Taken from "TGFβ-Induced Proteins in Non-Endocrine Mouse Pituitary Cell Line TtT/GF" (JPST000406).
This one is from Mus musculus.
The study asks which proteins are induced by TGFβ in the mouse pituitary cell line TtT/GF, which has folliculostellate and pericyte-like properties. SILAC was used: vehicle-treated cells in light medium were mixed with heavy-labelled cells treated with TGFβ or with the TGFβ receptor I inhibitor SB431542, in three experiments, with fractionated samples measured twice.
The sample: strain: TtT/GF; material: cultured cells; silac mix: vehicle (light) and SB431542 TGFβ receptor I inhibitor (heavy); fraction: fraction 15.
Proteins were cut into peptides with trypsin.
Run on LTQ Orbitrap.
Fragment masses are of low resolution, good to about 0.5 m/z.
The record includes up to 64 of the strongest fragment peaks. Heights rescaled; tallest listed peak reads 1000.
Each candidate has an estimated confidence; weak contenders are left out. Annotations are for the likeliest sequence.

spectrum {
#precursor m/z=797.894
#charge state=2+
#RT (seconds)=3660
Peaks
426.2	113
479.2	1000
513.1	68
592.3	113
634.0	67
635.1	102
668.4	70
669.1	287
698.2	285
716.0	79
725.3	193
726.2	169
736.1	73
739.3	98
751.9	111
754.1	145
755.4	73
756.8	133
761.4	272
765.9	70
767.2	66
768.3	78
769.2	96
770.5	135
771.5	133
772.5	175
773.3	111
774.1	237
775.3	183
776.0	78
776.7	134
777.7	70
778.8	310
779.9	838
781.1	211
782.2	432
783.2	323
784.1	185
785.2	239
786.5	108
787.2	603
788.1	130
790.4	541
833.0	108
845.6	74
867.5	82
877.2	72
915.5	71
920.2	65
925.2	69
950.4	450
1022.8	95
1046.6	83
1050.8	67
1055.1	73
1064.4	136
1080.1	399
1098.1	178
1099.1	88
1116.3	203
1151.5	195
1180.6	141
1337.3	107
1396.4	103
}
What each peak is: 479.2 = y4; 787.2 = b6-H2O; 790.4 = y7; 950.4 = y8; 1116.3 = b9; 1151.5 = y10; 1064.4 = y9; 788.1 = b6-H2O+i; 426.2 = b3-H2O; 592.3 = y5; 513.1 = b4-H2O
Putative peptide: EQWSNC[Carbamidomethyl]PTIGQIR[Label:13C(6)] (99%)
PTMs: carbamidomethylation on C6 and a heavy SILAC label on R13 | Elemental formula: C61[13C]6H105N21O22S | Calculated mass: 1593.7665 Da | Bonds covered: 6 of 12 | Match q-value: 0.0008 | Protein: Cathepsin B (Ctsb, P10605) | Protein's organism: Mus musculus